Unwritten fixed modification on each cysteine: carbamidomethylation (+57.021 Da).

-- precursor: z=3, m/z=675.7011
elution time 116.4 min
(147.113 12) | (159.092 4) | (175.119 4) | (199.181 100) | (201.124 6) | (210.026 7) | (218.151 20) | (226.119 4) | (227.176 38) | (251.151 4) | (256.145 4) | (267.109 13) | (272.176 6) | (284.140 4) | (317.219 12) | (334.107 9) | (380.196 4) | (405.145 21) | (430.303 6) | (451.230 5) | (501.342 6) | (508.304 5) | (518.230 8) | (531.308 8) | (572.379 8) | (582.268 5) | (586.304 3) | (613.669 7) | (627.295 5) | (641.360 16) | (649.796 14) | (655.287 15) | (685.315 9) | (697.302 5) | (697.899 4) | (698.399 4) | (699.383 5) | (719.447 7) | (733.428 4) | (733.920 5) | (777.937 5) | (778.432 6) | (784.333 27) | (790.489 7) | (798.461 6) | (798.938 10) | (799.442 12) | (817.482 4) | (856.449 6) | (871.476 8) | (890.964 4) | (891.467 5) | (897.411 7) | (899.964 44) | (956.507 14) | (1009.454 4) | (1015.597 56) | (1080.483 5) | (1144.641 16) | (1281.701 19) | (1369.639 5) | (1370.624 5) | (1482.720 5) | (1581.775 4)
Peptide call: ILSDMAIHEPQAFAALVAK
Confidence in the match: 99%
Elemental formula: C92H149N23O26S; Theoretical neutral mass: 2024.0765 Da; Matched intensity: 71%; Precursor neutral mass: 2024.081 Da; Stretches of unproven order: M5-A6, P10-Q11
Peak identities: 199.181 = a2 | 1015.597 = y10 | 899.964 = y17(2+) | 227.176 = b2 | 405.145 = SDMA internal | 218.151 = y2 | 1281.701 = y12 | 641.360 = y12(2+) | 1144.641 = y11 | 956.507 = y18(2+) | 267.109 = HE internal | 799.442 = y15(2+) isotope | 317.219 = y3 | 147.113 = y1 | 798.938 = y15(2+) | 334.107 = SDM internal | 572.379 = y6 | 719.447 = y7 | 790.489 = y8 | 430.303 = y4 | 856.449 = y16(2+) | 501.342 = y5 | 201.124 = y2-17 | 508.304 = y10(2+) | 891.467 = y17-18(2+) isotope | 451.230 = AIHE internal | 380.196 = IHE internal | 226.119 = PQ internal | 698.399 = y13(2+) isotope | 697.899 = y13(2+) | 251.151 = IH internal | 890.964 = y17-18(2+) | 586.304 = PQAFAA internal

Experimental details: The protease here was trypsin. The mass spectrometer used for acquisition was Q Exactive.